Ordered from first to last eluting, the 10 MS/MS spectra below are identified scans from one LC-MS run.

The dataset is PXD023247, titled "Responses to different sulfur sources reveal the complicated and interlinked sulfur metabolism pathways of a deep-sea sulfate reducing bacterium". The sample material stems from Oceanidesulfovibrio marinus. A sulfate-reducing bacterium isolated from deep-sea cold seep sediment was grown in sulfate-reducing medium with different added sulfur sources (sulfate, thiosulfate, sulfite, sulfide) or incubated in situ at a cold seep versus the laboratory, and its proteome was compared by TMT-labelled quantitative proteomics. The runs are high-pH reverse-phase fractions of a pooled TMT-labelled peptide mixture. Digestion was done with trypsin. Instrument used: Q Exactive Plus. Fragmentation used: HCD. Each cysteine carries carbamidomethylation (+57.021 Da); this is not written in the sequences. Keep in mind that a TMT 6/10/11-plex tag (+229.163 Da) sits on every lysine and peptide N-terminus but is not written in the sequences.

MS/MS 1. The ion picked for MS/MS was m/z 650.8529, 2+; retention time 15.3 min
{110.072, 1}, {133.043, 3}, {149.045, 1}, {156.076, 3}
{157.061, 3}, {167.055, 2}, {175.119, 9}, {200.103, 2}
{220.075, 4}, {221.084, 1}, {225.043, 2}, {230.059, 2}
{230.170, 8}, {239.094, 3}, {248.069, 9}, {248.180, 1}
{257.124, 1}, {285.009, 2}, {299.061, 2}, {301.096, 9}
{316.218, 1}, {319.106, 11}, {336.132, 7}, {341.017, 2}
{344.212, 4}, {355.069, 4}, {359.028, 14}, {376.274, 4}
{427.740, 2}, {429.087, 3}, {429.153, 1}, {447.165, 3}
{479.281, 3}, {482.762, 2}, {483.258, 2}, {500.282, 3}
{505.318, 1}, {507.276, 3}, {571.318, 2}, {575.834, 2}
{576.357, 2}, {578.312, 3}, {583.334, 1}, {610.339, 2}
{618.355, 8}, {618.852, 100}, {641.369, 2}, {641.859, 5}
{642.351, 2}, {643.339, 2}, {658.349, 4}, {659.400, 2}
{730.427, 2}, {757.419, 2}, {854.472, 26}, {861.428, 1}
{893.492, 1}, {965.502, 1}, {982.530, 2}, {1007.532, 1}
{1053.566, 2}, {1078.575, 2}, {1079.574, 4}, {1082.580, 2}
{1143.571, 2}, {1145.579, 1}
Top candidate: NYAM[Oxidation]AEK, probability 90%
Stretches of unproven order: none
Marked peaks:
- 376.27: y1 +K
- 505.32: y2 +E
- 576.36: y3 +A
- 344.21: b1 +N
- 507.28: b2 +Y
- 578.31: b3 +A
- 730.43: y5-CH4SO
- 893.49: y6-CH4SO
- 861.43: b6-CH4SO
- 316.22: a1
- 479.28: a2
- 618.85: p-CH4SO²⁺
- 230.17: cleaved tag

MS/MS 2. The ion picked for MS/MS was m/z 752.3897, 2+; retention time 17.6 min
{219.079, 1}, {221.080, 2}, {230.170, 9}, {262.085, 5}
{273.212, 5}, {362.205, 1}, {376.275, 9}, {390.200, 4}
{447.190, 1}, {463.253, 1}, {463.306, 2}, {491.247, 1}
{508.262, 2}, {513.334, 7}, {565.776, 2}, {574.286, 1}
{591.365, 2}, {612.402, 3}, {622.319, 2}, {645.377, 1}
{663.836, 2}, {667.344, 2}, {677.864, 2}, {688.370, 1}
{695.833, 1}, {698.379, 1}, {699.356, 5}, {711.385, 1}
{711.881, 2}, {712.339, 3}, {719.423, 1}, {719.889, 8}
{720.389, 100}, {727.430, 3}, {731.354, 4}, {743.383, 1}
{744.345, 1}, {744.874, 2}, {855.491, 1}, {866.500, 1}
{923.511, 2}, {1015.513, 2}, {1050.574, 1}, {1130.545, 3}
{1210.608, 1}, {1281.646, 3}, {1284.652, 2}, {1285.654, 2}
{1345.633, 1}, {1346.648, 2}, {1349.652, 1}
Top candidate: CTM[Oxidation]FQQSK, probability 90%
Stretches of unproven order: M3-F4
Marked peaks:
- 376.28: y1 +K
- 463.31: y2 +S
- 591.37: y3 +Q
- 719.42: y4 +Q
- 390.20: b1 +C
- 491.25: b2 +T
- 1050.57: y7-CH4SO
- 574.29: b3-CH4SO
- 362.21: a1
- 463.25: a2
- 720.39: p-CH4SO²⁺
- 743.38: p-H2O²⁺
- 230.17: cleaved tag

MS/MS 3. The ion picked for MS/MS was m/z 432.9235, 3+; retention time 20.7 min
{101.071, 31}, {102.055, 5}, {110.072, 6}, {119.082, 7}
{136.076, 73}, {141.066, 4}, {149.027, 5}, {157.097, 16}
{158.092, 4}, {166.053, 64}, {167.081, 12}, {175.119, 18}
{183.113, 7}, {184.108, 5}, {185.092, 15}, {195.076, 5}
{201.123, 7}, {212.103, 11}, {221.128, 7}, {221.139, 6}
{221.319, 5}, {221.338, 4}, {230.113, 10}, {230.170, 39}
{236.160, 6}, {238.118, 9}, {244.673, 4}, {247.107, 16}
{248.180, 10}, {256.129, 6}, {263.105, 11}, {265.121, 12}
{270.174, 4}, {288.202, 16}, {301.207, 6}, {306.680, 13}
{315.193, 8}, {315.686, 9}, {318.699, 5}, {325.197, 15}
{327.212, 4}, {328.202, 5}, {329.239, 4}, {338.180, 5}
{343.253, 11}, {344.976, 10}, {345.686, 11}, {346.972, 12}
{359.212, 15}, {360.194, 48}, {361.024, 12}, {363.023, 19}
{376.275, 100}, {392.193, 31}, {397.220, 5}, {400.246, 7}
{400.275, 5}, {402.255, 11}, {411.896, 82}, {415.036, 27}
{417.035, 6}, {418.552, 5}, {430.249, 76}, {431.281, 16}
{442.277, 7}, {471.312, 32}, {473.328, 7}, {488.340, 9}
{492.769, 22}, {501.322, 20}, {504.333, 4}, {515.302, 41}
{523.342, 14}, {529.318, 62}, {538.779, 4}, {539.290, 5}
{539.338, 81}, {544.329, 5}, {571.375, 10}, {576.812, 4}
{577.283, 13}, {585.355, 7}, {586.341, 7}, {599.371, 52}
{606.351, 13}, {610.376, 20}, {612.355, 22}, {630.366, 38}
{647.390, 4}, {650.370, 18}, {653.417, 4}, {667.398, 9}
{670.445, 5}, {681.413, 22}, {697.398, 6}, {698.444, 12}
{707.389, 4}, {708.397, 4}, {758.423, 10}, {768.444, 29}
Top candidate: EAVTQYK, probability 99%
Stretches of unproven order: none
Marked peaks:
- 376.28: y1 +K
- 539.34: y2 +Y
- 270.17: y2²⁺
- 667.40: y3 +Q
- 768.44: y4 +T
- 359.21: b1 +E
- 430.25: b2 +A
- 529.32: b3 +V
- 630.37: b4 +T
- 758.42: b5 +Q
- 650.37: y3-NH3
- 612.36: b4-H2O
- 402.26: a2
- 501.32: a3
- 101.07: imm. Q
- 102.06: imm. E
- 136.08: imm. Y
- 230.17: cleaved tag

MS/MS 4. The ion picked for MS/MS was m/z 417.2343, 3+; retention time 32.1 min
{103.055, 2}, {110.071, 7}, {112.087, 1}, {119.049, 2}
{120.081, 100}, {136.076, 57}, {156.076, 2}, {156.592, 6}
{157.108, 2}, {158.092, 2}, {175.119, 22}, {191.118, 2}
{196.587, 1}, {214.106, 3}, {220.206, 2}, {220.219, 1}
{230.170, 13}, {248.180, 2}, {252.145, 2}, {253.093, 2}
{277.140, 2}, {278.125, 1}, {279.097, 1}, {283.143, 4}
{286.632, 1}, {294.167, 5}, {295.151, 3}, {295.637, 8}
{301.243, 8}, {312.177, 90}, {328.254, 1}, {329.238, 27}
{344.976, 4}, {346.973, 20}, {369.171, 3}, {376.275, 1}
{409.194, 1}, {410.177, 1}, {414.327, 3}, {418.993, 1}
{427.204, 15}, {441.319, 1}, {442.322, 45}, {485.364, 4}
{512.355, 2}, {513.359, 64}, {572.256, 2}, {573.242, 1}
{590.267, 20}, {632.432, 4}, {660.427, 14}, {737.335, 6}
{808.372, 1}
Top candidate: VLAFYDHR, probability 99%
Stretches of unproven order: none
Marked peaks:
- 175.12: y1 +R
- 312.18: y2 +H
- 156.59: y2²⁺
- 427.20: y3 +D
- 214.11: y3²⁺
- 590.27: y4 +Y
- 295.64: y4²⁺
- 737.34: y5 +F
- 369.17: y5²⁺
- 808.37: y6 +A
- 329.24: b1 +V
- 442.32: b2 +L
- 513.36: b3 +A
- 660.43: b4 +F
- 157.11: y1-H2O
- 158.09: y1-NH3
- 294.17: y2-H2O
- 295.15: y2-NH3
- 409.19: y3-H2O
- 410.18: y3-NH3
- 572.26: y4-H2O
- 573.24: y4-NH3
- 286.63: y4-H2O²⁺
- 301.24: a1
- 414.33: a2
- 485.36: a3
- 632.43: a4
- 253.09: int DH
- 279.10: int YD
- 110.07: imm. H
- 112.09: imm. R-NH3
- 120.08: imm. F
- 136.08: imm. Y
- 230.17: cleaved tag

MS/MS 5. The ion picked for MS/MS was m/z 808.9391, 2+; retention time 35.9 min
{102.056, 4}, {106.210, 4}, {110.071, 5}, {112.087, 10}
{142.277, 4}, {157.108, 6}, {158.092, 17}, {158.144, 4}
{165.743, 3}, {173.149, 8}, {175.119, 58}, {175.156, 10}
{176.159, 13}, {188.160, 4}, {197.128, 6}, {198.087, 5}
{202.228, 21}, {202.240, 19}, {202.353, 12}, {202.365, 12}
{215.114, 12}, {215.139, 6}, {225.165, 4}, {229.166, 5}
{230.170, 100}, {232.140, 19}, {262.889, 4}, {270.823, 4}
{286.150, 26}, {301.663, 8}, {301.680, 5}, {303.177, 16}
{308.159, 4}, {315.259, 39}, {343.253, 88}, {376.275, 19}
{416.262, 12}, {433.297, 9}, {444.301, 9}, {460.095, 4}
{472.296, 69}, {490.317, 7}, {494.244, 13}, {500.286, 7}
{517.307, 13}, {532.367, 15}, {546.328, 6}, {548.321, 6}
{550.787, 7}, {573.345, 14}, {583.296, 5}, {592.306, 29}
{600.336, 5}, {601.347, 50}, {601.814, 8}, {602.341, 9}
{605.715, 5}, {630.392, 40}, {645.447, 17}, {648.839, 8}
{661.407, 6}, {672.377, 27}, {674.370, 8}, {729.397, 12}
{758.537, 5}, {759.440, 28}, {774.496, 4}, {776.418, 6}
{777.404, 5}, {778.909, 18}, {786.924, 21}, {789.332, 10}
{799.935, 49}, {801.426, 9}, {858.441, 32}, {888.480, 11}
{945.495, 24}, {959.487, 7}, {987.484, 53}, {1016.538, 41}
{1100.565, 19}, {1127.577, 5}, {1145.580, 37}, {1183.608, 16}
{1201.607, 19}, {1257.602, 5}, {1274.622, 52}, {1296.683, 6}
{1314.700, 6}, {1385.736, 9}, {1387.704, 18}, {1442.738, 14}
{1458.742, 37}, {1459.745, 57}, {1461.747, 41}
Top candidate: LEEAGEEITLAGR, probability 99%
Stretches of unproven order: none
Marked peaks:
- 175.12: y1 +R
- 232.14: y2 +G
- 303.18: y3 +A
- 416.26: y4 +L
- 517.31: y5 +T
- 630.39: y6 +I
- 759.44: y7 +E
- 888.48: y8 +E
- 945.50: y9 +G
- 1016.54: y10 +A
- 1145.58: y11 +E
- 1274.62: y12 +E
- 343.25: b1 +L
- 472.30: b2 +E
- 672.38: b4 +EA
- 729.40: b5 +G
- 858.44: b6 +E
- 987.48: b7 +E
- 1100.57: b8 +I
- 1201.61: b9 +T
- 1314.70: b10 +L
- 1385.74: b11 +A
- 157.11: y1-H2O
- 158.09: y1-NH3
- 215.11: y2-NH3
- 286.15: y3-NH3
- 500.29: y5-NH3
- 1127.58: y11-H2O
- 1257.60: y12-NH3
- 1183.61: b9-H2O
- 1296.68: b10-H2O
- 315.26: a1
- 444.30: a2
- 573.35: a3
- 959.49: a7
- 799.94: p-H2O²⁺
- 197.13: int IT-H2O
- 215.14: int IT
- 102.06: imm. E
- 112.09: imm. R-NH3
- 230.17: cleaved tag

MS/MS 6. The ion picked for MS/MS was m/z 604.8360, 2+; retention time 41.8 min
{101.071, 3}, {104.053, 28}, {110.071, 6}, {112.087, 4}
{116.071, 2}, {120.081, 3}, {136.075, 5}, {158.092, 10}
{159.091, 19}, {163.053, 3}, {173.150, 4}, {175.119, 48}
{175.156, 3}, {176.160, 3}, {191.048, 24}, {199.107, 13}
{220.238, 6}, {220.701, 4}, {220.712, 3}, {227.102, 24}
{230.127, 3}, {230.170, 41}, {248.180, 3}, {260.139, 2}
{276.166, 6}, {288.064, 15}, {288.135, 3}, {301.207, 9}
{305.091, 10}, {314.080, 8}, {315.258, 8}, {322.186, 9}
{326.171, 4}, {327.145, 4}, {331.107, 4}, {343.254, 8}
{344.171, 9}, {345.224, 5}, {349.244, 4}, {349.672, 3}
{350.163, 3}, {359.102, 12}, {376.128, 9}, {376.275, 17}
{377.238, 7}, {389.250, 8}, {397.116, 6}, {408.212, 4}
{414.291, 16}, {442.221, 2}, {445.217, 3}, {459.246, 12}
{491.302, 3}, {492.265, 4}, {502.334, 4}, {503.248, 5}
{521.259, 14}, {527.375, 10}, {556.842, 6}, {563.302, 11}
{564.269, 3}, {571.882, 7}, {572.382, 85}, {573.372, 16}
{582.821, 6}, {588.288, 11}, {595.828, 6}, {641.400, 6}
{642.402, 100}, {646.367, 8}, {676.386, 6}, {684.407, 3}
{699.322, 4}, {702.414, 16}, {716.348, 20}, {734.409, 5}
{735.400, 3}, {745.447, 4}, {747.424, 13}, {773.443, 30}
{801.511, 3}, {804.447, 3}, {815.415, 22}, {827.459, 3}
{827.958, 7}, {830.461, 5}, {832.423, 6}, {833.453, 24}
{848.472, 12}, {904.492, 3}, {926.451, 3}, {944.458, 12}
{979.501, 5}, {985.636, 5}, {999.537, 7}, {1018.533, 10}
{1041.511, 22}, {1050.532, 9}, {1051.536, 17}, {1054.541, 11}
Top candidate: FGELATWR, probability 99%
Stretches of unproven order: G2-E3
Marked peaks:
- 175.12: y1 +R
- 646.37: y5
- 832.42: y7 +GE
- 377.24: b1 +F
- 563.30: b3 +GE
- 676.39: b4 +L
- 747.42: b5 +A
- 848.47: b6 +T
- 158.09: y1-NH3
- 344.17: y2-NH3
- 445.22: y3-NH3
- 830.46: b6-H2O
- 349.24: a1
- 595.83: p-H2O²⁺
- 112.09: imm. R-NH3
- 120.08: imm. F
- 159.09: imm. W
- 230.17: cleaved tag

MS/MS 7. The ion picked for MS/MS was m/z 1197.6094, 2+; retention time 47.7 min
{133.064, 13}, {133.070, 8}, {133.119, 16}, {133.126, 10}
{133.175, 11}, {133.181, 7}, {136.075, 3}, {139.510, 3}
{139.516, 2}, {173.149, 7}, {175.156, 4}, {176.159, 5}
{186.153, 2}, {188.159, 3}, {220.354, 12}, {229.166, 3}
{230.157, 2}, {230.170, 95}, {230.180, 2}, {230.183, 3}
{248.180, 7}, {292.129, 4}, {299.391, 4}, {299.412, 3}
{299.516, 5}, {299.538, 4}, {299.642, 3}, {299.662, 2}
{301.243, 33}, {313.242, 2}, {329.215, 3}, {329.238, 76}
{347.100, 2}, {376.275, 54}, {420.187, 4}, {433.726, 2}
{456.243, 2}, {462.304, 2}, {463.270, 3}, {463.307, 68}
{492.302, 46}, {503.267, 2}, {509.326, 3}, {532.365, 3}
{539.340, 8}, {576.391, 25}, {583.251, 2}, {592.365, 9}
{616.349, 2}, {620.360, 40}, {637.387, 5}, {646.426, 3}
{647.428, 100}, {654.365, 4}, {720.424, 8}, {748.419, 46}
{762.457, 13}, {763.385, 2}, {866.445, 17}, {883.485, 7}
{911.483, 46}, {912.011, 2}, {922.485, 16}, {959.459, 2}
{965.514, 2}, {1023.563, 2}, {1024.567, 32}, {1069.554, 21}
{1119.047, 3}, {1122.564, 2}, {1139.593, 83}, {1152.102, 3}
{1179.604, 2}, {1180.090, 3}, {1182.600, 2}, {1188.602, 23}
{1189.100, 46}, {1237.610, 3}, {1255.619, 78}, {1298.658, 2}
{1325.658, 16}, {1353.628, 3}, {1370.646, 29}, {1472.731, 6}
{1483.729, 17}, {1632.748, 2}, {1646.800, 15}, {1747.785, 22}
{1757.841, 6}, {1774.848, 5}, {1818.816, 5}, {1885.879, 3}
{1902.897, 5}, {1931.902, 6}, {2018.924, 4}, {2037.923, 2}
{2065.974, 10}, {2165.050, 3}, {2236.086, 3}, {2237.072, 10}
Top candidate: VYQQYIDGEFCDALSK, probability 99%
Stretches of unproven order: G8-E9
Marked peaks:
- 376.28: y1 +K
- 463.31: y2 +S
- 576.39: y3 +L
- 647.43: y4 +A
- 762.46: y5 +D
- 922.49: y6 +C
- 1069.55: y7 +F
- 1255.62: y9 +GE
- 1370.65: y10 +D
- 1483.73: y11 +I
- 1646.80: y12 +Y
- 1774.85: y13 +Q
- 1902.90: y14 +Q
- 2065.97: y15 +Y
- 329.24: b1 +V
- 492.30: b2 +Y
- 620.36: b3 +Q
- 748.42: b4 +Q
- 911.48: b5 +Y
- 1024.57: b6 +I
- 1139.59: b7 +D
- 1325.66: b9 +GE
- 1472.73: b10 +F
- 1632.75: b11 +C
- 1747.79: b12 +D
- 1818.82: b13 +A
- 1931.90: b14 +L
- 2018.92: b15 +S
- 1237.61: y9-H2O
- 1353.63: y10-NH3
- 1885.88: y14-NH3
- 1122.56: b7-NH3
- 301.24: a1
- 592.37: a3
- 720.42: a4
- 883.49: a5
- 1188.60: p-H2O²⁺
- 1189.10: p-NH3²⁺
- 292.13: int YQ
- 347.10: int CDA
- 420.19: int YQQ
- 583.25: int YQQY
- 136.08: imm. Y
- 230.17: cleaved tag

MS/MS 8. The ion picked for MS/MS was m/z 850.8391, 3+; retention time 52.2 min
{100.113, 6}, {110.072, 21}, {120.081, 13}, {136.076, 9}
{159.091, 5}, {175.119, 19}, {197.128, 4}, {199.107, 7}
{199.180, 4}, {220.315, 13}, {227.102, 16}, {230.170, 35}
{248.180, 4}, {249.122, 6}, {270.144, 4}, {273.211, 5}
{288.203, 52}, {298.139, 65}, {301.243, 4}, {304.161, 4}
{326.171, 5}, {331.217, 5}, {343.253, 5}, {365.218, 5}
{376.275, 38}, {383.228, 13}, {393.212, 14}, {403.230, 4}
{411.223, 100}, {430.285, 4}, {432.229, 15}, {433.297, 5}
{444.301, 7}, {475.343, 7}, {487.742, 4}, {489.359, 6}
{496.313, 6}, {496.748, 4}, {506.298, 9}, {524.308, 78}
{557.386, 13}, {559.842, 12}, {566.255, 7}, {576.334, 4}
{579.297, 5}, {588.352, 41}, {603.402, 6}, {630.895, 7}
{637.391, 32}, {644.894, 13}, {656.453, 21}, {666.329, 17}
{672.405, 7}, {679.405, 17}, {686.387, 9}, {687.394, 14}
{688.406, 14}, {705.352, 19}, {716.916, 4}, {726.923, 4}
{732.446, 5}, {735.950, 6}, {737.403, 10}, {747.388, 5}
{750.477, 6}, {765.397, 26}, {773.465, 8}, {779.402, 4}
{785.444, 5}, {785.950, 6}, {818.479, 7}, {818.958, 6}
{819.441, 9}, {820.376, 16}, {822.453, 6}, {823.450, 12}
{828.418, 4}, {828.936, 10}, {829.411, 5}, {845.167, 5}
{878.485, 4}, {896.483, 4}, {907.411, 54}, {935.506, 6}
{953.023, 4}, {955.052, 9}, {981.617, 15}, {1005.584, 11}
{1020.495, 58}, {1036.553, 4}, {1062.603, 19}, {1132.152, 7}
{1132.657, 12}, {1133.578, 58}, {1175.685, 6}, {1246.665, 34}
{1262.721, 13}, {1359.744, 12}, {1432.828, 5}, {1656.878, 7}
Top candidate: TIIVPLDHGISIGPVHGLVDLR, probability 99%
Stretches of unproven order: P5-D7, P14-H16, G17-V19
Marked peaks:
- 175.12: y1 +R
- 288.20: y2 +L
- 403.23: y3 +D
- 672.41: y6 +GLV
- 1005.58: y9 +PVH
- 1062.60: y10 +G
- 1262.72: y12 +SI
- 1432.83: y14 +GI
- 716.92: y14²⁺
- 785.44: y15²⁺ +H
- 331.22: b1 +T
- 444.30: b2 +I
- 557.39: b3 +I
- 656.45: b4 +V
- 981.62: b7 +PLD
- 559.84: b8²⁺ +H
- 588.35: b9²⁺ +G
- 644.89: b10²⁺ +I
- 688.41: b11²⁺ +S
- 773.47: b13²⁺ +IG
- 1132.15: b20²⁺
- 679.41: b11-H2O²⁺
- 735.95: b12-H2O²⁺
- 845.17: p-NH3³⁺
- 326.17: int PLD
- 110.07: imm. H
- 230.17: cleaved tag
- 785.95: y15²⁺ M+1
- 1132.66: b20²⁺ M+1

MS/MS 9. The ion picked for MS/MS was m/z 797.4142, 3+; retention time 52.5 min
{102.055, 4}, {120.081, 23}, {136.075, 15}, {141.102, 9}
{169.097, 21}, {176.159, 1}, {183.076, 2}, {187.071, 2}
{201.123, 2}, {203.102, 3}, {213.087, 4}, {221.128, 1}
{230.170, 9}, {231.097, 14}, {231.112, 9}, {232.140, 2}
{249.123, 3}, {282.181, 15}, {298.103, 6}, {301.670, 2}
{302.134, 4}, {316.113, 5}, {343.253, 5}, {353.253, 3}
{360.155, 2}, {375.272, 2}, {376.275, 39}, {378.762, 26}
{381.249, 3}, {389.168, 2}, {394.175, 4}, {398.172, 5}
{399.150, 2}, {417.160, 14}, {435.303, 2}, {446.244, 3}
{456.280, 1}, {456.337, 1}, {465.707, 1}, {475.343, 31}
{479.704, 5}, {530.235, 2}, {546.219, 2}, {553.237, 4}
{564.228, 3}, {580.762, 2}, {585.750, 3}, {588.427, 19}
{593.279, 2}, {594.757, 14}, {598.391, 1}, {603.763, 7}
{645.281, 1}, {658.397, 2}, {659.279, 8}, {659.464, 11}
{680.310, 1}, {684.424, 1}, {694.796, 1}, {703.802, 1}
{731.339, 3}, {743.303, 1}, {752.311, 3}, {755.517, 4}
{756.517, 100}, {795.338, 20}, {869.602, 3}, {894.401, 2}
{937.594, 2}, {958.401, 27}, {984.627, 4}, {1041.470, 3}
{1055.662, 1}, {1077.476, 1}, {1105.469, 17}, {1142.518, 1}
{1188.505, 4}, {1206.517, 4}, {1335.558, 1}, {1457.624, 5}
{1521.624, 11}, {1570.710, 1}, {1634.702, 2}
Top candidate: TDM[Oxidation]SDYFTEADIPALVK, probability 99%
Stretches of unproven order: T1-D2
Marked peaks:
- 376.28: y1 +K
- 475.34: y2 +V
- 588.43: y3 +L
- 659.46: y4 +A
- 756.52: y5 +P
- 378.76: y5²⁺
- 869.60: y6 +I
- 435.30: y6²⁺
- 984.63: y7 +D
- 1055.66: y8 +A
- 446.24: b2 +TD
- 593.28: b3 +M[Oxidation]
- 680.31: b4 +S
- 795.34: b5 +D
- 958.40: b6 +Y
- 1105.47: b7 +F
- 1206.52: b8 +T
- 1335.56: b9 +E
- 1521.62: b11 +AD
- 1634.70: b12 +I
- 731.34: b5-CH4SO
- 894.40: b6-CH4SO
- 1041.47: b7-CH4SO
- 1142.52: b8-CH4SO
- 1188.51: b8-H2O
- 1457.62: b11-CH4SO
- 1570.71: b12-CH4SO
- 1077.48: a7
- 141.10: int PA-CO
- 169.10: int PA
- 187.07: int AD
- 203.10: int TE-CO
- 213.09: int TE-H2O
- 221.13: int FT-CO
- 231.10: int TE
- 231.11: int FT-H2O
- 249.12: int FT
- 282.18: int IPA
- 298.10: int EAD-H2O
- 302.13: int TEA
- 316.11: int EAD
- 381.25: int PALV
- 417.16: int TEAD
- 102.06: imm. E
- 120.08: imm. F
- 136.08: imm. Y
- 230.17: cleaved tag

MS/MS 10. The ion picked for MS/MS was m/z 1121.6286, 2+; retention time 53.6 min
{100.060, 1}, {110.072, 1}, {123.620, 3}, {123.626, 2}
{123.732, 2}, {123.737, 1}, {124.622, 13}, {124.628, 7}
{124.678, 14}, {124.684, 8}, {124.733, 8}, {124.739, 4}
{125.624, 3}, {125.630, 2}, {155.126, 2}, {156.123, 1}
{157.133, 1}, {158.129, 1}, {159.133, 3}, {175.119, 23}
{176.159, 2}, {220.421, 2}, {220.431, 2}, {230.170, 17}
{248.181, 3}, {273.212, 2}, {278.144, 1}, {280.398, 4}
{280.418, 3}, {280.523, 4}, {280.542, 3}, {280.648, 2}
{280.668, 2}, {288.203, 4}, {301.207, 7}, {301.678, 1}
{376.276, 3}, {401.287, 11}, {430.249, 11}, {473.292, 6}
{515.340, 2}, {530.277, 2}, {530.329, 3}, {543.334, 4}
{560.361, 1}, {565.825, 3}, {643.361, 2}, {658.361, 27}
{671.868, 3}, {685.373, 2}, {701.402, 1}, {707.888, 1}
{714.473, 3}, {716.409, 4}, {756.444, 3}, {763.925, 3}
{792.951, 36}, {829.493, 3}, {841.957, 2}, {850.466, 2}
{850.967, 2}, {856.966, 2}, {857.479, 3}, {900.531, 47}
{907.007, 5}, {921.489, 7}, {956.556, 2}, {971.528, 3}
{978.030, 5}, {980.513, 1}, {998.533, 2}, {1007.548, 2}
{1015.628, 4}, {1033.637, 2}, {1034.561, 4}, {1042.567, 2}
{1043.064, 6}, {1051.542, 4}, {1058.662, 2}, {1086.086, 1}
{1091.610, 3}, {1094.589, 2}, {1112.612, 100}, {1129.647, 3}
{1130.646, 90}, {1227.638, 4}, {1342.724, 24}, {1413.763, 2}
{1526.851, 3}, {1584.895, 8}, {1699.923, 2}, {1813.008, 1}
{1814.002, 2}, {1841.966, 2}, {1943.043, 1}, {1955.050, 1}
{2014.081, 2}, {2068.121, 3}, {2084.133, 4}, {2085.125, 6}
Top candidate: AELDKDPDAIWEILR, probability 99%
Stretches of unproven order: P7-D8
Marked peaks:
- 175.12: y1 +R
- 288.20: y2 +L
- 401.29: y3 +I
- 530.33: y4 +E
- 716.41: y5 +W
- 829.49: y6 +I
- 900.53: y7 +A
- 1112.61: y9 +PD
- 1227.64: y10 +D
- 1584.90: y11 +K
- 792.95: y11²⁺
- 1699.92: y12 +D
- 850.47: y12²⁺
- 1813.01: y13 +L
- 907.01: y13²⁺
- 971.53: y14²⁺ +E
- 301.21: b1 +A
- 430.25: b2 +E
- 543.33: b3 +L
- 658.36: b4 +D
- 1015.63: b5 +K
- 1130.65: b6 +D
- 1342.72: b8 +PD
- 671.87: b8²⁺
- 1413.76: b9 +A
- 1526.85: b10 +I
- 763.93: b10²⁺
- 856.97: b11²⁺ +W
- 1841.97: b12 +E
- 921.49: b12²⁺
- 1955.05: b13 +I
- 978.03: b13²⁺
- 2068.12: b14 +L
- 998.53: y8-NH3
- 1094.59: y9-H2O
- 841.96: y12-NH3²⁺
- 273.21: a1
- 515.34: a3
- 473.29: int DK
- 685.37: int DKDP
- 701.40: int LDKD
- 230.17: cleaved tag
- 850.97: y12²⁺ M+1
- 1814.00: y13 M+1